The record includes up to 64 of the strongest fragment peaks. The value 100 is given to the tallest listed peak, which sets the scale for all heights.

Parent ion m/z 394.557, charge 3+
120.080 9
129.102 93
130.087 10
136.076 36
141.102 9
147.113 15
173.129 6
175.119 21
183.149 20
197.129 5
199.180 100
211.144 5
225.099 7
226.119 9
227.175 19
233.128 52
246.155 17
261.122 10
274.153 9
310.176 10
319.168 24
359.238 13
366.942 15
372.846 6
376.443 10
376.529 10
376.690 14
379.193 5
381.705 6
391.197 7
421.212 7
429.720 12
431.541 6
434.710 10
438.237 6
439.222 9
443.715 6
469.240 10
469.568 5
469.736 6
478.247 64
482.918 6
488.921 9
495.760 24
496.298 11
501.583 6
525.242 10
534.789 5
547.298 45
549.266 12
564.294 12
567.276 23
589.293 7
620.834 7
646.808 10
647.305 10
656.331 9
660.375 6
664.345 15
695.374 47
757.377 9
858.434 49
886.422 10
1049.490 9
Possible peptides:
1. LLPYKEQYK (0.99)
Molecular formula: C57H88N12O15 | Theoretical neutral mass: 1180.6492 Da | Matched intensity: 60% | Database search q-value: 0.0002 | From protein: Complement component 6, duplicate 2 (LOC127370008, A0A8C4NZE6) | Protein positions: 814-822
Ion assignments: [(129.102, "y1-H2O"), (130.087, "y1-NH3"), (136.076, "imm. Y"), (147.113, "y1"), (183.149, "int(LP-CO)"), (199.180, "a2"), (211.144, "int(LP)"), (227.175, "b2"), (233.128, "int(PY-CO)"), (261.122, "int(PY)"), (310.176, "y2"), (319.168, "y7³⁺"), (421.212, "y3-NH3"), (429.720, "y6²⁺"), (438.237, "y3"), (469.240, "y7-H2O²⁺"), (469.736, "y7-NH3²⁺"), (478.247, "y7²⁺"), (534.789, "y8²⁺"), (549.266, "y4-H2O"), (567.276, "y4"), (695.374, "y5"), (858.434, "y6")]

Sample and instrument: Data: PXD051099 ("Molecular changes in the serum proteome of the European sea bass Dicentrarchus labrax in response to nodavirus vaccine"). The sample under study is from Dicentrarchus labrax. Sample details: material: blood serum. Digestion: trypsin. Mass spectrometer: Orbitrap Exploris 480.